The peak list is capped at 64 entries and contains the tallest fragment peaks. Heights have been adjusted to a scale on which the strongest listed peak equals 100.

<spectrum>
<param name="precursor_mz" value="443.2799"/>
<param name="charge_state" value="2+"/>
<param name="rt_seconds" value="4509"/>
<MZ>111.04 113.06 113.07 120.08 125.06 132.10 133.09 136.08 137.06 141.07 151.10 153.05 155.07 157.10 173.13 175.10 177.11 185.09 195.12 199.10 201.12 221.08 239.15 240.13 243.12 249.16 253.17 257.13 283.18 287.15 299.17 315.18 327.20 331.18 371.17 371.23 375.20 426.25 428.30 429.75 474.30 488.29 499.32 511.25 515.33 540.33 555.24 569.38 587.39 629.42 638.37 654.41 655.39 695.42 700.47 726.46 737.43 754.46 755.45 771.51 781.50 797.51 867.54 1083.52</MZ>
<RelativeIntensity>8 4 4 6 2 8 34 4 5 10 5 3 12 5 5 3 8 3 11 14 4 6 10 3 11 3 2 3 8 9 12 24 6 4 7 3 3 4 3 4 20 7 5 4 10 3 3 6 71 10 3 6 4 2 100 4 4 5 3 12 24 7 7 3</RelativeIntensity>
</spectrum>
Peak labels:
y1	132.10
y4	474.30
y5	587.39
y6	700.47
y7	771.51
b3	299.17
b6	655.39
b7	754.46
y5-H2O	569.38
b6-NH3	638.37
b7-NH3	737.43
a7	726.46
Sequence: NALIRSVL (prob. 0.99)
Mods: none; Theoretical neutral mass: 884.5444 Da; Share of listed intensity explained: 41%; Source protein: Signal recognition particle receptor subunit alpha (SRPRA, P08240); Location: 30-37; Organism: Homo sapiens; Measured neutral mass: 884.545 Da; Residues the ladder does not order: R5-S6

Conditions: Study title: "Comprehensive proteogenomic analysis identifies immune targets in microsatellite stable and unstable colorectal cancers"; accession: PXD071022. Organism(s): Homo sapiens. Experimental condition: material: primary tumor tissue (colon); clinical group: colorectal adenocarcinoma; extract: HLA class I peptides (W6/32 immunoprecipitation). No protease was added before measurement. Source instrument: Orbitrap Ascend.